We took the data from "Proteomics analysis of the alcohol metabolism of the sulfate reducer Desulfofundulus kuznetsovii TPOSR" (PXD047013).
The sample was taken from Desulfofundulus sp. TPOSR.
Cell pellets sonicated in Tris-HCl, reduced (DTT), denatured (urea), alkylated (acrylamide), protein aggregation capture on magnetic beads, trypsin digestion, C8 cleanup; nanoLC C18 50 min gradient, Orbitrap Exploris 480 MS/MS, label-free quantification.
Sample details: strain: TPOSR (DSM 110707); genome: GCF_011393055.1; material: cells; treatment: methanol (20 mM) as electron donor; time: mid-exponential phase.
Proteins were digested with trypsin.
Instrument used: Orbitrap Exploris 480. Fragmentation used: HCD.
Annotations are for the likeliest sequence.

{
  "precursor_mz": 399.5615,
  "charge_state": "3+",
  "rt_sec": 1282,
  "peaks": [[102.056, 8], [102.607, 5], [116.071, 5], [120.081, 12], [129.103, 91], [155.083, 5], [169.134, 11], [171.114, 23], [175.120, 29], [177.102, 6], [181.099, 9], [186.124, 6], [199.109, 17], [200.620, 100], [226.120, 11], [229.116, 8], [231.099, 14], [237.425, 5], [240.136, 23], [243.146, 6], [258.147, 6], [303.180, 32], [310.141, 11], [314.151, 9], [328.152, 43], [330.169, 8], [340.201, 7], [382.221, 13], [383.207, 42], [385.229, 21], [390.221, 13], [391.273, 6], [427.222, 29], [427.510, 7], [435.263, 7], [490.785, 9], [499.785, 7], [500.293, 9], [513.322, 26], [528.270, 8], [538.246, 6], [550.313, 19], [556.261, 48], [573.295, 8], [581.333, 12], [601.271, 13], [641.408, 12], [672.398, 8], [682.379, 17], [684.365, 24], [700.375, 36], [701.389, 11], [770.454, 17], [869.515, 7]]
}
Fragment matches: 175.120 [y1 +R]; 303.180 [y3 +GA]; 200.620 [y4^2 +P]; 513.322 [y5 +I]; 641.408 [y6 +K]; 770.454 [y7 +E]; 869.515 [y8 +V]; 435.263 [y8^2]; 499.785 [y9^2 +E]; 550.313 [y10^2 +T]; 199.109 [b2 +PT]; 328.152 [b3 +E]; 427.222 [b4 +V]; 556.261 [b5 +E]; 684.365 [b6 +K]; 382.221 [y4-H2O]; 383.207 [y4-NH3]; 490.785 [y9-H2O^2]; 181.099 [b2-H2O]; 310.141 [b3-H2O]; 538.246 [b5-H2O]; 390.221 [b7-H2O^2]; 171.114 [a2]; 528.270 [a5]; 155.083 [internal-PG]; 226.120 [internal-PGA]; 231.099 [internal-TE]; 240.136 [internal-EK-H2O]; 258.147 [internal-EK]; 330.169 [internal-TEV]; 102.056 [imm E]
Potential peptides:
* PTEVEKIPGAR | 0.99
Calculated monoisotopic mass: 1195.6561 Da | Precursor error: +5.5 ppm | Share of listed intensity explained: 66% | Bond coverage: 9 of 10 | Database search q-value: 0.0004 | Source protein: 4-hydroxy-tetrahydrodipicolinate reductase (dapB, A0A1M6B6A5) | Precursor neutral mass: 1195.663 Da